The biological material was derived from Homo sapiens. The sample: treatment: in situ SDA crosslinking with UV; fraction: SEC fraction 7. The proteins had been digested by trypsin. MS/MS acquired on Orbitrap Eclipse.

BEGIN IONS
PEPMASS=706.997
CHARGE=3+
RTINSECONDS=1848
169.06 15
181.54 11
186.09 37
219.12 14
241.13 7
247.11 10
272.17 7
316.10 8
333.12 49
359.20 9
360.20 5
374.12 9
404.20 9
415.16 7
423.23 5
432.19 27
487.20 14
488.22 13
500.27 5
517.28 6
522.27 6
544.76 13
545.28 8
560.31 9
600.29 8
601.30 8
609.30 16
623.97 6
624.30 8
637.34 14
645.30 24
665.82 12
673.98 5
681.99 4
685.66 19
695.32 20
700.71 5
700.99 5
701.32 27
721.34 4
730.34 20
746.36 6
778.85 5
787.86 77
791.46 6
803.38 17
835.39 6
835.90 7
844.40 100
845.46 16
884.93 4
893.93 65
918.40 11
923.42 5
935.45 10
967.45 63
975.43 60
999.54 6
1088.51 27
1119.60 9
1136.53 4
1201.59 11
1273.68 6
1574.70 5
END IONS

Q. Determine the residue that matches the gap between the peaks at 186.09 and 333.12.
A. The match is methionine (M) with oxidation: gap 147.03, residue mass 147.04.

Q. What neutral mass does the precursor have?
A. The m/z less the proton mass (1.00728), all multiplied by 3, is 2117.969 Da.

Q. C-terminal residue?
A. R, arginine.

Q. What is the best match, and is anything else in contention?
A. GQM(ox)VIDEELLGDGHSYSPR [very high, 99%]

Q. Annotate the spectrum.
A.
272.17	y2 +PR
359.20	y3 +S
522.27	y4 +Y
609.30	y5 +S
746.36	y6 +H
803.38	y7 +G
975.43	y9 +GD
488.22	y9²⁺
1088.51	y10 +L
544.76	y10²⁺
601.30	y11²⁺ +L
665.82	y12²⁺ +E
730.34	y13²⁺ +E
1574.70	y14 +D
787.86	y14²⁺
844.40	y15²⁺ +I
893.93	y16²⁺ +V
967.45	y17²⁺ +M(ox)
645.30	y17³⁺
186.09	b2 +GQ
333.12	b3 +M(ox)
432.19	b4 +V
545.28	b5 +I
721.34	y13-H2O²⁺
778.85	y14-H2O²⁺
835.39	y15-H2O²⁺
884.93	y16-H2O²⁺
935.45	y17-CH4SO²⁺
169.06	b2-NH3
316.10	b3-NH3
415.16	b4-NH3
404.20	a4
517.28	a5
685.66	parent-CH4SO³⁺
700.99	parent-H2O³⁺
701.32	parent-NH3³⁺
219.12	internal M(ox)V-CO
247.11	internal M(ox)V
360.20	internal M(ox)VI
374.12	internal DEE
487.20	internal IDEE
835.90	y15-H2O²⁺ 13C